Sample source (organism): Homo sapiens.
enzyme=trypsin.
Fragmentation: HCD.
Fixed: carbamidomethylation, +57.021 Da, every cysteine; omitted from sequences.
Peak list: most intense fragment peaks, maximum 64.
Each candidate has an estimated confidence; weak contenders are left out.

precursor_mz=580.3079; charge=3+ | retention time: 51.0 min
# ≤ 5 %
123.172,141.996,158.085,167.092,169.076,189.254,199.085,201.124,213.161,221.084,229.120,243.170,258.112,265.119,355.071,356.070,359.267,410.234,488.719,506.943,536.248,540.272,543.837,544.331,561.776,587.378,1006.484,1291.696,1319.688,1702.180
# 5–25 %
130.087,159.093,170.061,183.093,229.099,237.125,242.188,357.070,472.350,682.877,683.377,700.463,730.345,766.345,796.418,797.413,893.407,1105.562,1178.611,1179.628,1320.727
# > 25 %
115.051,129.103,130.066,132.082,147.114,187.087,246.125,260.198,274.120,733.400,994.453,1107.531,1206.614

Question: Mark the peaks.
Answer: y1-H2O (129.103) | y1-NH3 (130.087) | y1 (147.114) | W immonium (159.093) | y2-H2O (242.188) | y2-NH3 (243.170) | a2 (246.125) | y2 (260.198) | b2 (274.120) | y3 (359.267) | y4 (472.350) | internal TYDR (536.248) | y9++ (543.837) | y5 (587.378) | y11++ (682.877) | y11++ iso1 (683.377) | y6 (700.463) | y12++ (733.400)

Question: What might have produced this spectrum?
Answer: SWTYDRTEIDLVLK [0.98]

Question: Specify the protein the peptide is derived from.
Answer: Neuronal acetylcholine receptor subunit beta-2 (CHRNB2, P17787), residues 175 to 188.

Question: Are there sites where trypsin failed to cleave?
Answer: 1: after R6.